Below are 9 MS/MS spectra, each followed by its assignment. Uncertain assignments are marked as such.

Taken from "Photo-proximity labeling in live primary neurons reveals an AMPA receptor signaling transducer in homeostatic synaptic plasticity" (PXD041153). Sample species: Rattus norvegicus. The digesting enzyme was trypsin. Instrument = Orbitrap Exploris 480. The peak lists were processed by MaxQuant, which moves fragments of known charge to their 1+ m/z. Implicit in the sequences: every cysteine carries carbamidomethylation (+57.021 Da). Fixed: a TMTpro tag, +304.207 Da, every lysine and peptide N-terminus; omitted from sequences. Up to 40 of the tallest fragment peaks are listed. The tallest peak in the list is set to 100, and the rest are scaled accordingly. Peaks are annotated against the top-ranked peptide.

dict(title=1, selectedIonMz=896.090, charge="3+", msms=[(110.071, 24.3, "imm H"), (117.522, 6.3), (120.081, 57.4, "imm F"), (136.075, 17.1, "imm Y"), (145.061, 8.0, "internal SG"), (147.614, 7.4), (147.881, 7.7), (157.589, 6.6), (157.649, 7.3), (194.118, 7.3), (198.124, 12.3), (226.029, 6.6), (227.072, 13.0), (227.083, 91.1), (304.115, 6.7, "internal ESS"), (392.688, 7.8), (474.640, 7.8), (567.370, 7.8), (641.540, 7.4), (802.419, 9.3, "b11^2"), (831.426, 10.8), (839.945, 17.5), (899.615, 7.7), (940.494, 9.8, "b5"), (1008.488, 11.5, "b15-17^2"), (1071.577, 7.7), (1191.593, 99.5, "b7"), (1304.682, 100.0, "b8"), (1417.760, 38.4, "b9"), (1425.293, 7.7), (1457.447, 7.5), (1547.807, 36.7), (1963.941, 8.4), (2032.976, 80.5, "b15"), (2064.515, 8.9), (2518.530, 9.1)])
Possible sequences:
  EIETYHNLLEGGQEDFESSGAG (0.65)
  something unlisted (0.35)

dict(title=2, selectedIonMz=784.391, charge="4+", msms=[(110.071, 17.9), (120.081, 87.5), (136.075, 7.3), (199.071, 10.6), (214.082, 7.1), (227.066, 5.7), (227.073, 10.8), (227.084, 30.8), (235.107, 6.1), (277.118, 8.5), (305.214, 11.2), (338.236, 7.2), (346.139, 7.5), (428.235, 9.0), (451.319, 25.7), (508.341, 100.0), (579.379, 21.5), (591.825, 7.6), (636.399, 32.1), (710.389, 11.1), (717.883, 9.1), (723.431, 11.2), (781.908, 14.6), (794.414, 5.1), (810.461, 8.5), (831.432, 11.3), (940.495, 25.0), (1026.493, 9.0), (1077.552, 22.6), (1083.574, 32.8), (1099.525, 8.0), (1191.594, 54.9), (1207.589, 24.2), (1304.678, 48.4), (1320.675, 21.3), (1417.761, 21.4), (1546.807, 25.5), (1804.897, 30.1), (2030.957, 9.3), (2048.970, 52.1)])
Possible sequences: unassigned

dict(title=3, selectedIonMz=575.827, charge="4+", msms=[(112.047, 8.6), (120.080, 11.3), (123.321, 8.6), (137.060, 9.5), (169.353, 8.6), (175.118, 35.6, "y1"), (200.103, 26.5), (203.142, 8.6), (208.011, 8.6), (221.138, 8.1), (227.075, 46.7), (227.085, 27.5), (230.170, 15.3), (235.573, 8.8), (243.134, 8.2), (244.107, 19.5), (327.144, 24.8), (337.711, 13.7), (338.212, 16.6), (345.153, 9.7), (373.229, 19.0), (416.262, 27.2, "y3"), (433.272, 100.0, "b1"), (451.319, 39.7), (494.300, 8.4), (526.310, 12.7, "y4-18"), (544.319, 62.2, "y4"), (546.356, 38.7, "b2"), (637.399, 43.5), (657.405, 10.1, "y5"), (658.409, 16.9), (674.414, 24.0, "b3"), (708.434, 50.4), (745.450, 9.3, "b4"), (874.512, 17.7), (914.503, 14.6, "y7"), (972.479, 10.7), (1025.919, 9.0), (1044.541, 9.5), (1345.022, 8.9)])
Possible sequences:
  QIQAQISALEEQLQQIR (0.99)
Chemical formula: C93[13C]7H171N27[15N]2O32

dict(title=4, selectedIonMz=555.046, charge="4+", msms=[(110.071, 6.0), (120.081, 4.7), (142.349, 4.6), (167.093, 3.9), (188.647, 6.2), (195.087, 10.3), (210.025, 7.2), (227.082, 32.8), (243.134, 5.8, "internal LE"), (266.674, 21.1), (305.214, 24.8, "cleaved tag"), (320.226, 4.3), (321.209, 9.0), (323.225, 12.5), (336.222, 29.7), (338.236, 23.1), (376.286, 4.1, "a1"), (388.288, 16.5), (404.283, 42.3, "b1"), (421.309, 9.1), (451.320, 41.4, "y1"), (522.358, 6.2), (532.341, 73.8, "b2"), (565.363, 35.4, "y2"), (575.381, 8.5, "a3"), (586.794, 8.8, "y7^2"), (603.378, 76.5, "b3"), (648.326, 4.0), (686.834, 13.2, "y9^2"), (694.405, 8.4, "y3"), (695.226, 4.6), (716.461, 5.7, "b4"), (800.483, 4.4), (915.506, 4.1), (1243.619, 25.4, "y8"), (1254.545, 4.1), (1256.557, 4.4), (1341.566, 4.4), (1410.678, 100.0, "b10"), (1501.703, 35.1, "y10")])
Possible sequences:
  VQALEEANNDLENK and a sodium ion in place of a proton (+21.982 Da), position not fixed by the fragments (0.90)

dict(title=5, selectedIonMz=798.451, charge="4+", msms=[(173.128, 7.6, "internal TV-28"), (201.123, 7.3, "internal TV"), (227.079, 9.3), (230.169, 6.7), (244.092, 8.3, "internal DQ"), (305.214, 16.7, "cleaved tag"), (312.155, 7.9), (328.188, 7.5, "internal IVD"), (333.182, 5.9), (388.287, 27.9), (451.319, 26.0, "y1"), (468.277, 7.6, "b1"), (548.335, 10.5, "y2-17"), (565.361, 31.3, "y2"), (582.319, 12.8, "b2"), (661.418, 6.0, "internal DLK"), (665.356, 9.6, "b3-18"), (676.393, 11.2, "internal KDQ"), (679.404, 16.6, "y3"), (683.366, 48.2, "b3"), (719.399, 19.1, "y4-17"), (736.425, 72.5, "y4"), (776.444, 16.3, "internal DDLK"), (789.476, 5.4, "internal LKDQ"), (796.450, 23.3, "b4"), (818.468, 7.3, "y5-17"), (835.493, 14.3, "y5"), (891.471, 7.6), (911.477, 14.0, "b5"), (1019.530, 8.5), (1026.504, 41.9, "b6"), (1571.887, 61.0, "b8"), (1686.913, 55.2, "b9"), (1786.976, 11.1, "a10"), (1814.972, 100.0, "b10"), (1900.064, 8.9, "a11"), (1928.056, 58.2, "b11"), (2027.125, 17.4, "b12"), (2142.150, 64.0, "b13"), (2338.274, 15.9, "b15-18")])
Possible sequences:
  YNTIDDLKDQIVDLTVGNNK (0.99)
Chemical formula: C122[13C]21H235N29[15N]6O45

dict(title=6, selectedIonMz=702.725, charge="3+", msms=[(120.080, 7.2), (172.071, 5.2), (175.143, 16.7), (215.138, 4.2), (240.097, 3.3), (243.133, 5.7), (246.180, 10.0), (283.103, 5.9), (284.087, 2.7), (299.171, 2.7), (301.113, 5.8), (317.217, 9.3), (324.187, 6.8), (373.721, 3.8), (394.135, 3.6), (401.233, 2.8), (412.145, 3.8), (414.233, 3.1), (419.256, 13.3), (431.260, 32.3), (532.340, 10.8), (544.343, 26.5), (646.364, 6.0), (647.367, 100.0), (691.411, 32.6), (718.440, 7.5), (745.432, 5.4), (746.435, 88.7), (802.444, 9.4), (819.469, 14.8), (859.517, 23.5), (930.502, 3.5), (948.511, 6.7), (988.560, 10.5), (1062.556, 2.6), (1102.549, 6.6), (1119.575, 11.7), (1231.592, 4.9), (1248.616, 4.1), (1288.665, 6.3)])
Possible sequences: unknown

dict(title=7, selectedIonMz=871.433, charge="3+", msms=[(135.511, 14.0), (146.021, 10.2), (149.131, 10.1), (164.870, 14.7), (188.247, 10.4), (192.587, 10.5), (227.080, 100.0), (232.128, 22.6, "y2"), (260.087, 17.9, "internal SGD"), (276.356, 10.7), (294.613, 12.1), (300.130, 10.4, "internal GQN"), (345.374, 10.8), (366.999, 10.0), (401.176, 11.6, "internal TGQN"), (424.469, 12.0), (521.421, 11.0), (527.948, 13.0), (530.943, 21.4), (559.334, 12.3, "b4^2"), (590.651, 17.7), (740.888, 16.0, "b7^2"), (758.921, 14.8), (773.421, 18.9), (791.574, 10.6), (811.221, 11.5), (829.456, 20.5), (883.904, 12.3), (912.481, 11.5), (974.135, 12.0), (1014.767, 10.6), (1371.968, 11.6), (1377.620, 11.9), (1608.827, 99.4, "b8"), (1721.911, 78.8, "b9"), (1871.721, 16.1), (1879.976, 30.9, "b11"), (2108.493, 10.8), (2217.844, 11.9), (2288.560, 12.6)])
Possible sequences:
  NHKEEM[+15.9949]SQLTGQNSGDVN (0.70)
  something unlisted (0.30)

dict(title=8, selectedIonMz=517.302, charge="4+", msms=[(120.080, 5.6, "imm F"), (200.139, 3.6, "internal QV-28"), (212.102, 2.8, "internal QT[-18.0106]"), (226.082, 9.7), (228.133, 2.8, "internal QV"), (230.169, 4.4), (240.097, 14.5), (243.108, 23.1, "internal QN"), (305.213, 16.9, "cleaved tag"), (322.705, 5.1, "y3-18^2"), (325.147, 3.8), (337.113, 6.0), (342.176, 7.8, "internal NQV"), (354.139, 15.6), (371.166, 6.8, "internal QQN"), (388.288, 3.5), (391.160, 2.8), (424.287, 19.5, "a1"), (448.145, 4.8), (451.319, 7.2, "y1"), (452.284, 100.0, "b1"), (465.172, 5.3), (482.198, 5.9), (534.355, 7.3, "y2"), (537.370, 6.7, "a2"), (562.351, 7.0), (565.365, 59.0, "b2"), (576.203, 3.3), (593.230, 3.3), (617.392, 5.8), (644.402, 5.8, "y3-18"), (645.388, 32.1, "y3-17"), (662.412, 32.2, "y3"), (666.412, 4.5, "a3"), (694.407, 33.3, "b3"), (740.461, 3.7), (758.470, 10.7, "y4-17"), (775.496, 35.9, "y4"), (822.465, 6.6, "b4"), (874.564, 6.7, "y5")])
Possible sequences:
  FLEQQNQVLQT[-18.0106]K (0.90)
Chemical formula: C81[13C]14H154N20[15N]4O26

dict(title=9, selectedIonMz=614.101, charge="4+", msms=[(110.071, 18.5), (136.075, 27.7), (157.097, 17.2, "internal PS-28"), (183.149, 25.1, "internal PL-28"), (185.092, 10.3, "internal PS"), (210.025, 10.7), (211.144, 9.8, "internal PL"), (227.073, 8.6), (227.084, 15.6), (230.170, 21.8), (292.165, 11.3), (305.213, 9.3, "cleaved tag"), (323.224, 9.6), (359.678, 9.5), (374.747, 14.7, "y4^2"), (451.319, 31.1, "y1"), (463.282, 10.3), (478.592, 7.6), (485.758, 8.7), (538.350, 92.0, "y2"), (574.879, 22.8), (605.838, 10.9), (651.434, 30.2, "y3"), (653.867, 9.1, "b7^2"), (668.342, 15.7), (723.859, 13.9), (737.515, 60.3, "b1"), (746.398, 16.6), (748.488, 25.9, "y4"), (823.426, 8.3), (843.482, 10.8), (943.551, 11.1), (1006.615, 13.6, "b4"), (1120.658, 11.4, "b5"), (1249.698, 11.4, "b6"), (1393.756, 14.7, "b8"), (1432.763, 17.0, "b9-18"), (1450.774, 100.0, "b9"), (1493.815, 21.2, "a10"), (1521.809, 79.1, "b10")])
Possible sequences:
  KPGN[+0.9840]NEGSGAPSPLSK (0.90)
  KPGNN[+0.9840]EGSGAPSPLSK (0.05)
The doubt is over which residue is modified.
Chemical formula: C88[13C]21H180N22[15N]6O34